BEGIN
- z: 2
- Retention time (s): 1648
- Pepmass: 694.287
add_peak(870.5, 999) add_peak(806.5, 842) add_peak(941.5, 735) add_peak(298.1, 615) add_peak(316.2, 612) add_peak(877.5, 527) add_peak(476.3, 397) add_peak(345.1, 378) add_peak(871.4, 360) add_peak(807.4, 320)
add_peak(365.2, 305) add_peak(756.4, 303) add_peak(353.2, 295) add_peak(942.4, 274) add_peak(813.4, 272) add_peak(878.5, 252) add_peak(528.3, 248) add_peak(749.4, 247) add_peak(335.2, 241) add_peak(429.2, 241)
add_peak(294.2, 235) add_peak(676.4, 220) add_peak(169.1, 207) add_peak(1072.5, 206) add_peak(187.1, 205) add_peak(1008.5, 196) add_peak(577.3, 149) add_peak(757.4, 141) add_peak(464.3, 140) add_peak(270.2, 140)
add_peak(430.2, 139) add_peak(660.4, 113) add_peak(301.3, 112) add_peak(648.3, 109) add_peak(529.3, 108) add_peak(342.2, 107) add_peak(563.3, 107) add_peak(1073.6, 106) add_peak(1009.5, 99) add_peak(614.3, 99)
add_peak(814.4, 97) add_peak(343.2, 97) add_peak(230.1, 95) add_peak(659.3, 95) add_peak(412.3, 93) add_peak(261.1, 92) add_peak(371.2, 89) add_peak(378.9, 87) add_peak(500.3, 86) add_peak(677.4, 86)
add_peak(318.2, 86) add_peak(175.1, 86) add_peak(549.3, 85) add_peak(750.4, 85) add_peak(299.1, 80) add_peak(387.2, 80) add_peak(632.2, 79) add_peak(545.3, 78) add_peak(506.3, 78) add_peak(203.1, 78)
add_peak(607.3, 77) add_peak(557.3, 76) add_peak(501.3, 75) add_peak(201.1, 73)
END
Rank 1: EGEMAGGPMYAM[Oxidation]K, probability 99%
Chemical formula: C57H90N14O20S3
Calculated mass: 1386.5618 Da
Bond coverage: 10 of 12
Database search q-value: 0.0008
Marked peaks:
y2 294.2
y3 365.2
y4 528.3
y5 659.3
y6 756.4
y6++ 378.9
y7 813.4
y8 870.5
y9 941.5
y10 1072.5
b2 187.1
b3 316.2
b7 632.2
b2-H2O 169.1
b3-H2O 298.1
b4-H2O 429.2
b6-H2O 557.3
b7-H2O 614.3
y4 iso1 529.3
y6 iso1 757.4
y7 iso1 814.4
y8 iso1 871.4
y9 iso1 942.4
y10 iso1 1073.6

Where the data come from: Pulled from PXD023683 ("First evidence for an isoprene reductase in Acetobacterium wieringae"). Sample conditions: organism: enrichment culture (Acetobacterium wieringae and Comamonas sp.); material: cells; medium: H2/bicarbonate minimal medium; treatment: isoprene; time: 10 days. The protease used was trypsin. Note that the data were acquired on Orbitrap Fusion Lumos with HCD fragmentation. The fragment scans are low resolution (about ±0.5 m/z).